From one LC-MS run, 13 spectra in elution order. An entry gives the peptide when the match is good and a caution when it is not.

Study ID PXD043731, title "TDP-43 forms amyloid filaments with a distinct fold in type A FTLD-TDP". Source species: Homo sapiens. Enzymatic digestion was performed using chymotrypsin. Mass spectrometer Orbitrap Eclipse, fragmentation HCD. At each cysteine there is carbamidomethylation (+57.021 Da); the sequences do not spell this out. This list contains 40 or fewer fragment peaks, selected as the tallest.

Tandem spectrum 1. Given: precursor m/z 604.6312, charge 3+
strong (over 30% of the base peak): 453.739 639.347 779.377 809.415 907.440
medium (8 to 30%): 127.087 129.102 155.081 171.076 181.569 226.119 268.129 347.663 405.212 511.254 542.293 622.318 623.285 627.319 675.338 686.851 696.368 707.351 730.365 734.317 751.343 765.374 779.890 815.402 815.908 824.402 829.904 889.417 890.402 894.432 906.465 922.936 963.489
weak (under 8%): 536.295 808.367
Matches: unassigned

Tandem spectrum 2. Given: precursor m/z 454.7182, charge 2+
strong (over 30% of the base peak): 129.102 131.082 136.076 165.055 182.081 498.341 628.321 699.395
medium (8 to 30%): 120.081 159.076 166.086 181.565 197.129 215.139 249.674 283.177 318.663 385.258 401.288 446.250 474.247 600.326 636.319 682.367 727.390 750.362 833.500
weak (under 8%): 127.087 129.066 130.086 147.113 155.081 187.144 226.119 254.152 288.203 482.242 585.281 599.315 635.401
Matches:
1) SAGGPGKGMF (fairly confident, 85%)
2) anything else (doubtful, 15%)
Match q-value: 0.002 | Order not shown by the fragments: S1-A2, P5-G6, K7-M9
Peak identities:
imm(F)	120.081
a2	131.082
b2	159.076
y1	166.086
y6(2+)	318.663
y4	482.242
y6	636.319
y8	750.362

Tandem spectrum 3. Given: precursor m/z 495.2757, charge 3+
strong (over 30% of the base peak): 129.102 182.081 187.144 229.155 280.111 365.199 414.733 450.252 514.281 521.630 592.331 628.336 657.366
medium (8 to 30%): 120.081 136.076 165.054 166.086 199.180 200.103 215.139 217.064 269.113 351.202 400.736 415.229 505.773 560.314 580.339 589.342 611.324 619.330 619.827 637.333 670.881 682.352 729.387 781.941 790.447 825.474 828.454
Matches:
1) QIRGHHVAQLDPL (confident, 99%)
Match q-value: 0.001 | Order not shown by the fragments: Q1-H5, L10-D11, P12-L13
Peak identities:
internal AQ	200.103
y2	229.155
b6(2+)	365.199
b7(2+)	414.733
b8(2+)	450.252
b9-NH3(2+)	505.773
b9(2+)	514.281
b5	592.331
b11-H2O(2+)	619.330
b11-NH3(2+)	619.827
b11(2+)	628.336
b6	729.387
b7	828.454

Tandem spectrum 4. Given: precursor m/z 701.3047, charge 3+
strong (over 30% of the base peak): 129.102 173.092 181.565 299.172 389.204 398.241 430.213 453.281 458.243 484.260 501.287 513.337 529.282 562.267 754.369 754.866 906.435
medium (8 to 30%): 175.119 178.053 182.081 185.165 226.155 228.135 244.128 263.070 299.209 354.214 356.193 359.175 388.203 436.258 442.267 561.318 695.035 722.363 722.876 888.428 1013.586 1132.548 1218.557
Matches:
1) M(ox)DGSGMPKTM(ox)QSEETRVW (tentative, 50%)
2) MDGSGM(ox)PKTM(ox)QSEETRVW (doubtful, 5%)
3) anything else (tentative, 45%)
Peak identities under the best match:
b2	263.070
y4	561.318
y12-CH4SO(2+)	722.363
y12(2+)	754.369
y12(2+) 13C	754.866
y7-H2O	888.428
y7	906.435

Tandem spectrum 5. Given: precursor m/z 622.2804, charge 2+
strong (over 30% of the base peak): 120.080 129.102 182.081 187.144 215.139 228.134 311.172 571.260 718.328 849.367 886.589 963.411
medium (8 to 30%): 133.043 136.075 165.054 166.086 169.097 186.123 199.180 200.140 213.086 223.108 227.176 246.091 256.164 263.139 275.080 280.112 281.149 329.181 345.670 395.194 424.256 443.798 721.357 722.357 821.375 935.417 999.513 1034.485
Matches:
1) GRNQDFMNVY (confident, 98%)
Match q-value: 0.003 | Order not shown by the fragments: G1-D5
Peak identities:
imm(F)	120.080
imm(Y)	136.075
y1	182.081
y2-H2O	263.139
y2	281.149
y3	395.194
b5	571.260
b6	718.328
a7	821.375
b7	849.367
a8	935.417
b8	963.411

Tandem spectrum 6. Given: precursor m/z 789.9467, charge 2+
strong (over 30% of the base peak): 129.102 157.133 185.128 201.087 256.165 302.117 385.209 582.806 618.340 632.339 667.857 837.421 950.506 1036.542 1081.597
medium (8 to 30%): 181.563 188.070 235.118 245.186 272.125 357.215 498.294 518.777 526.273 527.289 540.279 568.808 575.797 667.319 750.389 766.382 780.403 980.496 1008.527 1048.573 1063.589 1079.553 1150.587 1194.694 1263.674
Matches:
1) LAAELSKEGHQVALL (confident, 99%)
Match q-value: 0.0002 | Order not shown by the fragments: L1-A2, S6-K7, E8-H10
Peak identities:
a2	157.133
b2	185.128
internal AE	201.087
y2	245.186
b3	256.165
internal AAE	272.125
b7(2+)	357.215
b4	385.209
b5	498.294
b10(2+)	518.777
b11(2+)	582.806
b12(2+)	632.339
b13(2+)	667.857
b10	1036.542
y10-H2O	1063.589
y10	1081.597
y11	1194.694
b12	1263.674

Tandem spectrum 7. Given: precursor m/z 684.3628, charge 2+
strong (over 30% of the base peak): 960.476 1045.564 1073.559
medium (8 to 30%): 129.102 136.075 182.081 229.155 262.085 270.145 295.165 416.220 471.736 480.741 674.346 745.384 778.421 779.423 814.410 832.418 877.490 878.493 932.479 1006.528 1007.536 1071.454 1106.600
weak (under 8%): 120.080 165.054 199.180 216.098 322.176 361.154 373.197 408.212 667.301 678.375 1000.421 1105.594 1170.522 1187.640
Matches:
1) SSIRTEASQLLY (confident, 98%)
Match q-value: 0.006 | Order not shown by the fragments: S1-E6
Peak identities:
imm(Y)	136.075
y1	182.081
internal SQ	216.098
b3-H2O	270.145
y2	295.165
b7(2+)	373.197
b9-H2O(2+)	471.736
b9(2+)	480.741
b6	674.346
b7	745.384
b8-H2O	814.410
b8	832.418
a9	932.479
b9	960.476
a10	1045.564
b10	1073.559

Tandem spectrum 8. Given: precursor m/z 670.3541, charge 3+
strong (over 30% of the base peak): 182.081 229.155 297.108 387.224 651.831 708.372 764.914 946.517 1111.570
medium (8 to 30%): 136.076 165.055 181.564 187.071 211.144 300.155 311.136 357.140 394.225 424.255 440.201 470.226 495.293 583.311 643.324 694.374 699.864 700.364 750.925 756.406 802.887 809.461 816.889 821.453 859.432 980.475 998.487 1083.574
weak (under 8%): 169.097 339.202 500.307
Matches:
1) QRPTGVAVHPSGDIIIADY (fairly confident, 90%)
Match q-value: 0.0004 | Order not shown by the fragments: Q1-V8, P10-D13
Peak identities:
imm(Y)	136.076
y1	182.081
internal AD	187.071
y2	297.108
internal IAD	300.155
internal PSGD	357.140
internal PSGDI	470.226
internal PSGDII	583.311
b13(2+)	651.831
b14-NH3(2+)	699.864
b14-NH3(2+) 13C	700.364
b14(2+)	708.372
b15-NH3(2+)	756.406
b15(2+)	764.914
b8	809.461
b16(2+)	821.453
b9	946.517

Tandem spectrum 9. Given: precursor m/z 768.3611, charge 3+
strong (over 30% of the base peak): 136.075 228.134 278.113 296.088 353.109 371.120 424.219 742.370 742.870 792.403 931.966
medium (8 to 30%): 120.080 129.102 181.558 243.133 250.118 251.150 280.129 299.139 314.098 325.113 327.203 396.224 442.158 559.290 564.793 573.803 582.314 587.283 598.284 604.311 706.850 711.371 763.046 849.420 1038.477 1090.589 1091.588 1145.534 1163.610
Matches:
1) (pyro)-QDSGAPDGTLNIIHGQHEAVNF (tentative, 60%)
2) anything else (tentative, 40%)
Peak identities:
imm(F)	120.080
y2	280.129
b3-H2O	296.088
b3	314.098
b4-H2O	353.109
b4	371.120
b5	442.158
internal PDGTLN	598.284
y9	1038.477

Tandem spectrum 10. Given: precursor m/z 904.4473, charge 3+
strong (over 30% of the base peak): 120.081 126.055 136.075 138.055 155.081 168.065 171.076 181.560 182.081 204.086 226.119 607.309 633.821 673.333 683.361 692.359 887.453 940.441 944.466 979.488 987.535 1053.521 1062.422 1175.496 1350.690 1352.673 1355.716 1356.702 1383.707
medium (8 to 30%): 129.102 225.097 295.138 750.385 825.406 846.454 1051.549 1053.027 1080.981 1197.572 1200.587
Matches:
1) YRPSFVHPGAATVPTM(ox)SAAFPGASLY (fairly confident, 90%)
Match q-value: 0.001 | Order not shown by the fragments: Y1-V6, P8-V13, P14-A18, P21-L25
Peak identities:
imm(F)	120.081
imm(Y)	136.075
y1	182.081
internal PGA	226.119
y6	607.309
b12-H2O(2+)	633.821
b13-H2O(2+)	683.361
b13(2+)	692.359
b6	750.385
y8	825.406
b7	887.453
b19(2+)	979.488
b20(2+)	1053.027
b24-NH3(2+)	1200.587
a13	1355.716
b13	1383.707

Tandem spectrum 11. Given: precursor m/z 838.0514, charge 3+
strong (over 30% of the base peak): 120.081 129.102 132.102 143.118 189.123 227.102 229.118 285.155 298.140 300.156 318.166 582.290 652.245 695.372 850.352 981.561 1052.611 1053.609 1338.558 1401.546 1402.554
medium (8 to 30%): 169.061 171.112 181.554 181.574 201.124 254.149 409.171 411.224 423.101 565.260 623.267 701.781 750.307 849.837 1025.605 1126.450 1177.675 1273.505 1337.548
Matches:
1) TKM(ox)CDPGM(ox)TAFEPEALGNLVEGL (fairly confident, 90%)
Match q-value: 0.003 | Order not shown by the fragments: T1-D5, P6-E12, P13-A15, L16-V20
Peak identities:
imm(F)	120.081
y1	132.102
y2-H2O	171.112
y2	189.123
internal LGN	285.155
internal PEA	298.140
y3-H2O	300.156
y3	318.166
internal PEAL	411.224
internal M(ox)CD	423.101
internal PEALGN	582.290
b5	652.245
b15(2+)	849.837
b12-CH4SO	1337.548
b12-CH4SO 13C	1338.558
b12	1401.546
b12 13C	1402.554

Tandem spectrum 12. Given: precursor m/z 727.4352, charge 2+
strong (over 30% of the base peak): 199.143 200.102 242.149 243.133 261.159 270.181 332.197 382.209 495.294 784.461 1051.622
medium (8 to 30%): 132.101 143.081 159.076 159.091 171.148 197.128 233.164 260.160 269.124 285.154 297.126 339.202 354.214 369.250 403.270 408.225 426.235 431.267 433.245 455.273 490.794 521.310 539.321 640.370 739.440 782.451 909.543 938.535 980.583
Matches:
1) LGSLSVLPGNIISAL (leaning, 65%)
2) anything else (doubtful, 35%)
Peak identities:
y1	132.101
b6-H2O	539.321
y8	784.461
b10	938.535
b11	1051.622
Probably co-isolated: VVAVLQEVAAAAAQL, 2+, precursor 726.93. Ions: b2 199.143, y2 260.160, b3 270.181, b4 369.250, b9 909.543, b10 980.583

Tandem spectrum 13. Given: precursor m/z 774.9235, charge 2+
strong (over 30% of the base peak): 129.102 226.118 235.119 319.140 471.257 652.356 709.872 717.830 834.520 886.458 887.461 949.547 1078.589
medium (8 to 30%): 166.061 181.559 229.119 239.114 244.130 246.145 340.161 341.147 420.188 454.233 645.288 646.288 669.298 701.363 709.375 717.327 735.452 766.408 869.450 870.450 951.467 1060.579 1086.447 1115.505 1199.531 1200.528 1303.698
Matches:
1) DKLKHLVDEPQNL (confident, 99%)
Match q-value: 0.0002 | Order not shown by the fragments: D1-K2, L3-L6, P10-Q11
Peak identities:
b2-H2O	226.118
y2-NH3	229.119
b2	244.130
y2	246.145
internal PQN	340.161
y4-NH3	454.233
y4	471.257
b11(2+)	652.356
b12(2+)	709.375
b12(2+) 13C	709.872
b6	735.452
p-NH3(2+)	766.408
b7	834.520
b8	949.547
b9-H2O	1060.579
b9	1078.589
b11	1303.698